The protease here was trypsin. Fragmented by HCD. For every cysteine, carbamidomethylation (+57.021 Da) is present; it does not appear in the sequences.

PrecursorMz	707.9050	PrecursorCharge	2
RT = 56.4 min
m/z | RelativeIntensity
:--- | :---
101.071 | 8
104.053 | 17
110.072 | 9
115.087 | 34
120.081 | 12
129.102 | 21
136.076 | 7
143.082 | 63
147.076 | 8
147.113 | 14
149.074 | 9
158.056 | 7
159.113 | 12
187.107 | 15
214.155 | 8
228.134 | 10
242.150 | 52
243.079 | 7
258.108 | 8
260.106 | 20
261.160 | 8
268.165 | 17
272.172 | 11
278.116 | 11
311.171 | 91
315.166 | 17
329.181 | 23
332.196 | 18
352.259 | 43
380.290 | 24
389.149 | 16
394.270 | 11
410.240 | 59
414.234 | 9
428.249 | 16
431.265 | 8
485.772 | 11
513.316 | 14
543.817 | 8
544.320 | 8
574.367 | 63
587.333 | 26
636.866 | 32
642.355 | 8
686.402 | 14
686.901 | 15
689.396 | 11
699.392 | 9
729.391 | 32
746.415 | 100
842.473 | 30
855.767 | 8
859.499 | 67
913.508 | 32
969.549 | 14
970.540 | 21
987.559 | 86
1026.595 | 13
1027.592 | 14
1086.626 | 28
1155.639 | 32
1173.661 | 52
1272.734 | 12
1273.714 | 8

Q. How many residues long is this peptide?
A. The peptide has 13 residues.

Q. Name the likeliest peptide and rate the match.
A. {"[Carbamyl]-VVSVQLGDGTRLK": "firm"}

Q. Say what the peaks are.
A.
| m/z | ion |
|---|---|
| 101.071 | immonium Q |
| 115.087 | a1 |
| 129.102 | y1-H2O |
| 143.082 | b1 |
| 147.113 | y1 |
| 159.113 | internal VS-CO |
| 187.107 | internal VS |
| 214.155 | a2 |
| 228.134 | internal VQ |
| 242.150 | b2 |
| 311.171 | b3-H2O |
| 315.166 | internal SVQ |
| 329.181 | b3 |
| 410.240 | b4-H2O |
| 414.234 | internal VSVQ |
| 428.249 | b4 |
| 485.772 | y9-NH3(2+) |
| 543.817 | y10(2+) |
| 544.320 | y10(2+) 13C |
| 574.367 | y5 |
| 587.333 | y11(2+) |
| 636.866 | y12(2+) |
| 689.396 | y6 |
| 699.392 | p-NH3(2+) |
| 729.391 | y7-NH3 |
| 746.415 | y7 |
| 842.473 | y8-NH3 |
| 859.499 | y8 |
| 969.549 | y9-H2O |
| 970.540 | y9-NH3 |
| 987.559 | y9 |
| 1086.626 | y10 |
| 1155.639 | y11-H2O |
| 1173.661 | y11 |
| 1272.734 | y12 |

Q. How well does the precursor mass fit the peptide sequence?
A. We calculate m/z 707.9043, so the error is +1.0 ppm.